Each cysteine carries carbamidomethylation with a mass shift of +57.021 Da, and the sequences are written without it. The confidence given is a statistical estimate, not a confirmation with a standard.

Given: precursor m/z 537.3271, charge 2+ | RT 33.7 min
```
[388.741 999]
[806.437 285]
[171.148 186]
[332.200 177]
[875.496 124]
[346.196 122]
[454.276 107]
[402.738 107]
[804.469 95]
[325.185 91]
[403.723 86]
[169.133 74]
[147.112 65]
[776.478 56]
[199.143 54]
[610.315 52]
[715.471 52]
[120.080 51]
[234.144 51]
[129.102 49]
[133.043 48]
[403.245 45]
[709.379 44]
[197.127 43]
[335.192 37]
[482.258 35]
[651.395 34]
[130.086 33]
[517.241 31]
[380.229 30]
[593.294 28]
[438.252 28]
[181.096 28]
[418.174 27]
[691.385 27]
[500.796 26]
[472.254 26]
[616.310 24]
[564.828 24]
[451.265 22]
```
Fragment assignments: [(147.112, "y1 +K"), (715.471, "y7"), (875.496, "y8 +C"), (438.252, "y8++"), (199.143, "b2 +VV"), (517.241, "b5 +CSA"), (616.310, "b6 +V"), (129.102, "y1-H2O"), (130.086, "y1-NH3"), (171.148, "a2"), (133.043, "Imm-C(cam)")]
Candidate: VVCSAVVVIK, high
Elemental formula: C48H88N12O13S | Calculated mass: 1072.6315 Da | Precursor mass error: +7.6 ppm | Share of listed intensity explained: 20% | Cleavages seen: 5 of 9 | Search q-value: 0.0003 | Taxon: Caenorhabditis elegans | Precursor neutral mass: 1072.640 Da | Stretches of unproven order: S4-A5, V7-I9

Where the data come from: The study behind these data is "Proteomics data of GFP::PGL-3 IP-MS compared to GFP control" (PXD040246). Sample: Caenorhabditis elegans. Conditions of this sample: material: embryos; treatment: heat stress (26 °C); extract: GFP-Trap immunoprecipitation. Digest: trypsin. MS instrument: Orbitrap Exploris 480 | fragmentation: HCD.